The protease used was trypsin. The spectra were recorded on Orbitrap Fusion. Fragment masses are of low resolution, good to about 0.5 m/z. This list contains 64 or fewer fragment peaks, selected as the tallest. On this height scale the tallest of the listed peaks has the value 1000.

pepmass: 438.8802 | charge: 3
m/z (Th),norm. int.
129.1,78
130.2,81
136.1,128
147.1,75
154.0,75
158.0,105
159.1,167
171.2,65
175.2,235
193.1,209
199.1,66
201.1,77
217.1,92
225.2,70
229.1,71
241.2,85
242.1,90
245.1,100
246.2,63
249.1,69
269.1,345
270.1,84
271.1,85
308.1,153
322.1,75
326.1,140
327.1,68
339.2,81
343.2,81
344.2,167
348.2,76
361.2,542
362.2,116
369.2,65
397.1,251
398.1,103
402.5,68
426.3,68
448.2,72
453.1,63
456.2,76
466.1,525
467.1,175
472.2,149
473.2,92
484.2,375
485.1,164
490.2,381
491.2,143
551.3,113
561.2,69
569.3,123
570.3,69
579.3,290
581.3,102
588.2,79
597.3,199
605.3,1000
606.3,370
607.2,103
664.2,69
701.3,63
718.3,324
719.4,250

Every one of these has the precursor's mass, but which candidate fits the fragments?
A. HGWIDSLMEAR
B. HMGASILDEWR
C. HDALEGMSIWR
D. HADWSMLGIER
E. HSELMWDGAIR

B.

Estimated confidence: 0.99
Fragment annotation: 158.0 = y1-NH3, 159.1 = imm(W), 175.2 = y1, 199.1 = b4(2+), 241.2 = a2, 269.1 = b2, 308.1 = b3-H2O, 326.1 = b3, 343.2 = y2-H2O, 344.2 = y2-NH3, 361.2 = y2, 362.2 = y2 M+1, 369.2 = a4, 397.1 = b4, 466.1 = b5-H2O, 467.1 = b5-H2O M+1, 472.2 = y3-H2O, 484.2 = b5, 485.1 = b5 M+1, 490.2 = y3, 491.2 = y3 M+1, 579.3 = b6-H2O, 588.2 = y4-NH3, 597.3 = b6, 605.3 = y4, 606.3 = y4 M+1, 701.3 = y5-NH3, 718.3 = y5